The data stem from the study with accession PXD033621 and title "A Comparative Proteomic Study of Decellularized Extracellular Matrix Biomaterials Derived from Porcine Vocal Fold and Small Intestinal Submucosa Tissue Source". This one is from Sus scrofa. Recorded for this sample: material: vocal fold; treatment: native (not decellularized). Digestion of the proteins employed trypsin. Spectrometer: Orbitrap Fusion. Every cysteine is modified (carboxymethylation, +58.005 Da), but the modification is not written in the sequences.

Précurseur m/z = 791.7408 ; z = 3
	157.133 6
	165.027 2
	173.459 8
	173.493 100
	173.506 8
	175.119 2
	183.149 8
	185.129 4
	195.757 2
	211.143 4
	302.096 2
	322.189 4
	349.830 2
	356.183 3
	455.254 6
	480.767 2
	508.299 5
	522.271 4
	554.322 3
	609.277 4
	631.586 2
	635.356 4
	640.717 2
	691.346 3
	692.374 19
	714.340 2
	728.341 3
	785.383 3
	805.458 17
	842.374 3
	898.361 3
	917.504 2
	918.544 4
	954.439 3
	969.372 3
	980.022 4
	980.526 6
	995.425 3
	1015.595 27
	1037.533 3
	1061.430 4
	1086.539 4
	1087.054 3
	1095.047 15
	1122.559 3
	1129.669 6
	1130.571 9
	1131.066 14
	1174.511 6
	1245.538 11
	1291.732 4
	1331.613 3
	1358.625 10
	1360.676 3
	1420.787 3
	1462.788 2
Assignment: IAN(+0.98)DSSLNHEYLPILGLAEFR (90%); or IANDSSLN(+0.98)HEYLPILGLAEFR (5%)
Localization is not certain.
Modifications: deamidation on N3; Precursor error: -0.3 ppm; Matched intensity: 49%; Backbone bonds with an ion: 15 of 20; Measured neutral mass: 2372.201 Da
Ions assigned (top candidate):
y1 175.119
y2 322.189
y4 522.271
y5 635.356
y6 692.374
y7 805.458
y8 918.544
y9 1015.595
y9++ 508.299
y11 1291.732
y12 1420.787
y17++ 980.022
y18++ 1037.533
y19++ 1095.047
y20++ 1130.571
b2 185.129
b11 1245.538
b12 1358.625
b13++ 728.341
y19-NH3++ 1086.539
a2 157.133
internal LP-CO 183.149
internal LP 211.143
internal AN(+0.98)D 302.096
y17++ 13C 980.526
y20++ 13C 1131.066